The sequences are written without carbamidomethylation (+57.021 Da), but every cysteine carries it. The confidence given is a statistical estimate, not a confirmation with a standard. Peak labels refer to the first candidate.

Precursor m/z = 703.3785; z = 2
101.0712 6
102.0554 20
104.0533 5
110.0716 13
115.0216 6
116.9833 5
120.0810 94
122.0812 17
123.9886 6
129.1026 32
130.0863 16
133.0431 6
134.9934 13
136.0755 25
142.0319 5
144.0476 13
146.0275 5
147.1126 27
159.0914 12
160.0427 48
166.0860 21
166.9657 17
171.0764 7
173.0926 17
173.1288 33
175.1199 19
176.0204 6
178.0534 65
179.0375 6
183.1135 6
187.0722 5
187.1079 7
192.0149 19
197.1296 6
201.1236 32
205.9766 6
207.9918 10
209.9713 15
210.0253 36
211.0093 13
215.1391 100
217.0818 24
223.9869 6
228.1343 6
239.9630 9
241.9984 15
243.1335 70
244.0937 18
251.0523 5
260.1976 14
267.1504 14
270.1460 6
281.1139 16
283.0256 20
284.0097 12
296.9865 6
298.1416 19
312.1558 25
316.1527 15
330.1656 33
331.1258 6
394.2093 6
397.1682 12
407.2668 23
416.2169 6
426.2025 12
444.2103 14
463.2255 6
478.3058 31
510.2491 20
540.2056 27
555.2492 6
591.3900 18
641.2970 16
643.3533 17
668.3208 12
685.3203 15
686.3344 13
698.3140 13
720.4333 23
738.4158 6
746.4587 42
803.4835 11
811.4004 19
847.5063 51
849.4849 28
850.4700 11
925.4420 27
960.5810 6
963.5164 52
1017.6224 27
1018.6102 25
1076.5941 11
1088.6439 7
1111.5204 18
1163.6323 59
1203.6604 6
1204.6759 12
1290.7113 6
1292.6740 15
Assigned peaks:
147.1126 y1 +K
260.1976 y2 +L
407.2668 y3 +F
478.3058 y4 +A
591.3900 y5 +I
720.4333 y6 +E
849.4849 y7 +E
963.5164 y8 +N
1076.5941 y9 +L
1163.6323 y10 +S
1292.6740 y11 +E
243.1335 b2 +IE
330.1656 b3 +S
686.3344 b6 +LNE
129.1026 y1-H2O
130.0863 y1-NH3
312.1558 b3-H2O
668.3208 b6-H2O
215.1391 a2
444.2103 int ESLN
102.0554 imm E
120.0810 imm F
Peptide call: IESLNEEIAFLK (confidence 90%)
Mods: none
Formula: C64H104N14O21
Share of listed intensity explained: 39%
Bonds covered: 11 of 11
Source protein: Desmin (DES, P17661)
Precursor neutral mass: 1404.742 Da
Order taken from the database: none

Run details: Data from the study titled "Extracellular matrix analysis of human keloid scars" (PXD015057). The specimen is from Homo sapiens. Sample conditions: material: dermis (de-epithelialized skin); extract: 0.5 M sodium chloride (loosely bound ECM fraction). The protease here was trypsin. The measurements were made on Q Exactive.